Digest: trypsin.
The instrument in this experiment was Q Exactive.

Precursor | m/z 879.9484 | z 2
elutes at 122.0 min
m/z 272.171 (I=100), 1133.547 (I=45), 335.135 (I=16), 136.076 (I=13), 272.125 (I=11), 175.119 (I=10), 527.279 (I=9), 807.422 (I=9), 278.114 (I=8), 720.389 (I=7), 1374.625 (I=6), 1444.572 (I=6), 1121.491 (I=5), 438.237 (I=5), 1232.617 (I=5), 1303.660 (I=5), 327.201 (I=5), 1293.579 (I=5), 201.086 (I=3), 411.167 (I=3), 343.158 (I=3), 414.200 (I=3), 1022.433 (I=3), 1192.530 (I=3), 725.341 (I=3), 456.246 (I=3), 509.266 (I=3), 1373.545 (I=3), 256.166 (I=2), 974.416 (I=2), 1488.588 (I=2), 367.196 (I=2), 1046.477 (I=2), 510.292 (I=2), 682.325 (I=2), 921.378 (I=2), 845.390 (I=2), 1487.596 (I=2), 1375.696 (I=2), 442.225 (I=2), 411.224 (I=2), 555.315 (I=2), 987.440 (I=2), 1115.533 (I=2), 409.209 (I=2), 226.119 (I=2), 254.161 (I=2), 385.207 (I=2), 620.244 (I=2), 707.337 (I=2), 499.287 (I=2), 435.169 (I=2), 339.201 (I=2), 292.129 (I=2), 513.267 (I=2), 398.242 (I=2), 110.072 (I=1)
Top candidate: EAALAAVPNDSPTIFDK
Assignment confidence: very strong, 99%
Molecular formula: C78H123N19O27 | Calculated mass: 1757.8836 Da | Backbone bonds with an ion: 9 of 16 | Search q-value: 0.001 | Protein: Zinc-binding protein (SHCRBa_033_B15_R_230, A0A059Q0H8) | Residues: 6-22
Assigned peaks: {"201.086": "b2", "256.166": "int AAL", "272.125": "b3", "327.201": "int AALA", "339.201": "int AAVP", "367.196": "b4-H2O", "385.207": "b4", "409.209": "y3", "438.237": "b5-H2O", "456.246": "b5", "499.287": "a6", "509.266": "b6-H2O", "527.279": "b6", "720.389": "y6", "807.422": "y7", "1115.533": "y10-H2O", "1133.547": "y10", "1232.617": "y11", "1303.660": "y12"}